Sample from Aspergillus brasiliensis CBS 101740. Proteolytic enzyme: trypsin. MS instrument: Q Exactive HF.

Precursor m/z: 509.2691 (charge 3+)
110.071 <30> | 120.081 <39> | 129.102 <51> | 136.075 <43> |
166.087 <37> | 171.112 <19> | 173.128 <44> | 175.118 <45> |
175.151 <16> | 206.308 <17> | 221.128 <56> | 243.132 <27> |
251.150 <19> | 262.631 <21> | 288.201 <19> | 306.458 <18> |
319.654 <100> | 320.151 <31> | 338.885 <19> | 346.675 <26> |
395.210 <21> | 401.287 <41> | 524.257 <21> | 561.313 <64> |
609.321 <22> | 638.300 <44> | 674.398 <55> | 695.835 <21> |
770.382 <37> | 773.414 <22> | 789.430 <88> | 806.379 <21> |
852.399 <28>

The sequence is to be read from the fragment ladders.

Precursor m/z 509.2691, charge 3+, neutral mass 1524.785 Da.

y ions, from the C-terminus, starting at water plus a proton (19.018):
y1 175.118: +156.100 = R
y2 288.201: +113.083 = L/I
y3 401.287: +113.086 = L/I
y4 561.313: +160.026 = C(+57.02)
y5 674.398: +113.085 = L/I
y6 789.430: +115.032 = D
What is left from the last y ion to MH+: 736.36 = an unresolved gap

The b-ion series, read from the N-terminus, with a start of 1.007 (one proton):
b 395.210: +394.203 = an unresolved gap
b 524.257: +129.047 = E
b 638.300: +114.043 = N
b 852.399: +214.099 = a gap that could be D + V

b 638.300 plus y 789.430 differs from the neutral mass plus two protons by 99.07 = V

Putting the steps together: <gap 394.203>ENVDLC[Carbamidomethyl]LLR. This is not a full sequence. Read L as L or I.

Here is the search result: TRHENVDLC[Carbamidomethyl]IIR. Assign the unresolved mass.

394.203: TRH, 394.208 by calculation
Its calculated mass is 1524.783 Da, and the precursor gives 1524.785.

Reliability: 0.99
Fragment annotation: 110.071 -> imm. H | 175.118 -> y1 | 262.631 -> b4++ | 288.201 -> y2 | 319.654 -> b5++ | 395.210 -> b3 | 401.287 -> y3 | 524.257 -> b4 | 561.313 -> y4 | 638.300 -> b5 | 674.398 -> y5 | 789.430 -> y6 | 852.399 -> b7